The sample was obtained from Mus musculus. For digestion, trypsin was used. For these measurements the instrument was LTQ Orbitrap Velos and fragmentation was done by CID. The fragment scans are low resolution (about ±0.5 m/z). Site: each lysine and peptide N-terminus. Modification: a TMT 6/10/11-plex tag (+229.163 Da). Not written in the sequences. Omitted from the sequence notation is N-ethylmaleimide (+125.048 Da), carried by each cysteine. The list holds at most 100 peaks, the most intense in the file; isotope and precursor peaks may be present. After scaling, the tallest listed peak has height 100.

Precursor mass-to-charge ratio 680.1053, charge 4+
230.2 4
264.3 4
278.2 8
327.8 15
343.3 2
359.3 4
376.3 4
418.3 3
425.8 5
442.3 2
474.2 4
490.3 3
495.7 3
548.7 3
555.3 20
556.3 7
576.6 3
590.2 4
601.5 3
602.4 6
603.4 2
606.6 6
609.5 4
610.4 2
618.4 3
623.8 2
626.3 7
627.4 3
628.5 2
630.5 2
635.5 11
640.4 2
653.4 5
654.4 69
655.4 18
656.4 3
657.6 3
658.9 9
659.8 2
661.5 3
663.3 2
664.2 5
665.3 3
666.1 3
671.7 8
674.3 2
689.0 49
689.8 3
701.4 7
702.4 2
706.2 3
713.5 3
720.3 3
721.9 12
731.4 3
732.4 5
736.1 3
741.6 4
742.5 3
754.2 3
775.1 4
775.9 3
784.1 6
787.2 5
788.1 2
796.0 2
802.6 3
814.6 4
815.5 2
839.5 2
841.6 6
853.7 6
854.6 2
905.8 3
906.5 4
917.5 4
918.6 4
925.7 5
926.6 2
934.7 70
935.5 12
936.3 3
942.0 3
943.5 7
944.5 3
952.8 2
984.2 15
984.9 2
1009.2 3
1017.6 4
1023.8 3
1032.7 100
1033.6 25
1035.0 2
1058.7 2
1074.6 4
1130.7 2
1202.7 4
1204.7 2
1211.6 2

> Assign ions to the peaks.
ion	m/z
y18++	1032.7
y16++	934.7
b4	654.4
y18+++	689.0
b3	555.3
b4 13C	655.4
y17++	984.2
b4++	327.8
y19+++	721.9
b15+++	635.5
b3++	278.2
y8	943.5
b3 13C	556.3
y6	701.4
y5	602.4
y7	814.6
y9	1074.6
y3	359.3
y8 13C	944.5
b2	418.3
y6 13C	702.4
y5 13C	603.4
y7 13C	815.5
y10	1211.6

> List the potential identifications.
{"STHVPVGEDQVQHMELVQDLAR": 0.99}

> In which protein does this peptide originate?
Tryptophan--tRNA ligase, mitochondrial (Wars2, Q9CYK1), residues 173 to 194.

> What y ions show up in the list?
y3, y5, y6, y7, y8, y9, y10, y16, y17, y18 and y19.

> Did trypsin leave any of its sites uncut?
None present.